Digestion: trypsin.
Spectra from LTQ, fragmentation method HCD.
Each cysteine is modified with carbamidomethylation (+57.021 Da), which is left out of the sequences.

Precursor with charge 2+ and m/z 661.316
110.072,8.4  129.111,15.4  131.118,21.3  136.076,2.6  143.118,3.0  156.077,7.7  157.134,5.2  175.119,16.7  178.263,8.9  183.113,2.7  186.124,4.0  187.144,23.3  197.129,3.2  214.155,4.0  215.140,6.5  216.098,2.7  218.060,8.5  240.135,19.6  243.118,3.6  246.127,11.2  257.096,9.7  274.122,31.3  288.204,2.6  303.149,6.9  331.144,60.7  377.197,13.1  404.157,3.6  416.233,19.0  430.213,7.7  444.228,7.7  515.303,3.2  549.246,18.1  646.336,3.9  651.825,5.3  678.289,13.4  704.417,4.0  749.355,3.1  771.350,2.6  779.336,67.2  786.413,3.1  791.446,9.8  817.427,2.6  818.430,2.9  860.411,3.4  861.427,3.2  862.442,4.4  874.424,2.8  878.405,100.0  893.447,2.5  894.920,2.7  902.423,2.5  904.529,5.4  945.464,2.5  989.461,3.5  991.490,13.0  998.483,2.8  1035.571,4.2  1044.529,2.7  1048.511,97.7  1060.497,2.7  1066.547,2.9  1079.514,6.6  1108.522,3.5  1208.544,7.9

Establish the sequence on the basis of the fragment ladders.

The precursor is at m/z 661.316, its charge is 2+, and its neutral mass is 1320.617 Da.

y series, read from the C-terminus, beginning at water plus a proton (19.018):
y1 175.119: +156.101 = R
y3 377.197: +202.078 = a gap (could be A + M, or D + S, or T + T, in either order)
y5 549.246: +172.049 = a gap (could be D + G, in either order)
y6 678.289: +129.043 = E
y7 779.336: +101.047 = T
y8 878.405: +99.069 = V
y9 991.490: +113.085 = L/I
y10 1048.511: +57.021 = G
y11 1208.544: +160.033 = C(+57.02)
Subtract the last y ion from the whole peptide (MH+): 113.08 = L/I

Starting from a proton (1.007), the b series reads from the N-terminus:
b2 274.122: +273.115 = a gap (could be C(+57.02) + L/I, or S + W, in either order)
b3 331.144: +57.022 = G
b4 444.228: +113.084 = L/I

Sequence with mass gaps: LCGLVTE[172.049][202.078]R. L = Leu or Ile.

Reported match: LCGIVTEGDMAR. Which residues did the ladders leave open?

172.049: GD, 172.048 by calculation
202.078: MA, 202.078 by calculation
Calculated mass 1320.617 Da; observed 1320.617 Da.

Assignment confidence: firm, 99%
Identified fragments: {"y8": 878.405, "y10": 1048.511, "y7": 779.336, "b3": 331.144, "b2": 274.122, "a4": 416.233, "y5": 549.246, "y1": 175.119, "y6": 678.289, "y3": 377.197, "y9": 991.490, "a2": 246.127, "CG internal": 218.060, "y11": 1208.544, "CGIV internal": 430.213, "b4": 444.228, "a3": 303.149}